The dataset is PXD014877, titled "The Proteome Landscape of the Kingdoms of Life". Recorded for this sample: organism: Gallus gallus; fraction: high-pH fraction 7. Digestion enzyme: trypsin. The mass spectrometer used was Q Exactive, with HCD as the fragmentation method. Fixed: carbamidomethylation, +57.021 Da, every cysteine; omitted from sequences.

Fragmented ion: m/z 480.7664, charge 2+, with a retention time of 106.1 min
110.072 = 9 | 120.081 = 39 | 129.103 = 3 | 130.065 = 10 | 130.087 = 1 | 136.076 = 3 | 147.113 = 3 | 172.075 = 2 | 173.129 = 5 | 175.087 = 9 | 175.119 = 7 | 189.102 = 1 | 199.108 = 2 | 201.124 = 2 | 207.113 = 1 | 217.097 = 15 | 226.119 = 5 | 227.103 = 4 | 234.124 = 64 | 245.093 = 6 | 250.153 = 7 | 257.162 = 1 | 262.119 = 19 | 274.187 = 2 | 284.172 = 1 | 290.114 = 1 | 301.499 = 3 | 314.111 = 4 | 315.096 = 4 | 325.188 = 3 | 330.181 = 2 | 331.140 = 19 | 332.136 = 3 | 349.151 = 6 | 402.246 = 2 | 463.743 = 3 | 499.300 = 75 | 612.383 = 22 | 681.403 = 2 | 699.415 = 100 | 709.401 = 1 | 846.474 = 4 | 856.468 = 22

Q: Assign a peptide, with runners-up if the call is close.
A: NFSLPQVR
Posterior probability: 0.99
Close rivals: none in contention

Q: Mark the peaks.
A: 175.119 (y1), 274.187 (y2), 402.246 (y3), 499.300 (y4), 250.153 (y4 2+), 612.383 (y5), 699.415 (y6), 262.119 (b2), 349.151 (b3), 257.162 (y2-NH3), 681.403 (y6-H2O), 245.093 (b2-NH3), 331.140 (b3-H2O), 234.124 (a2), 173.129 (int(SL-CO)), 201.124 (int(SL)), 226.119 (int(PQ)), 325.188 (int(PQV)), 120.081 (immonium F)

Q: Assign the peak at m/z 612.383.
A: The identity of the m/z 612.383 peak is y5: the last 5 residues (LPQVR), charge 1+.

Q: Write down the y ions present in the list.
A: y1, y2, y3, y4, y5 and y6.

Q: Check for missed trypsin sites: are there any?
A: Missed sites: 0.

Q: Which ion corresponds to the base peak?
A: Ion y6 is the peak at m/z 699.415: the last 6 residues (SLPQVR), charge 1+.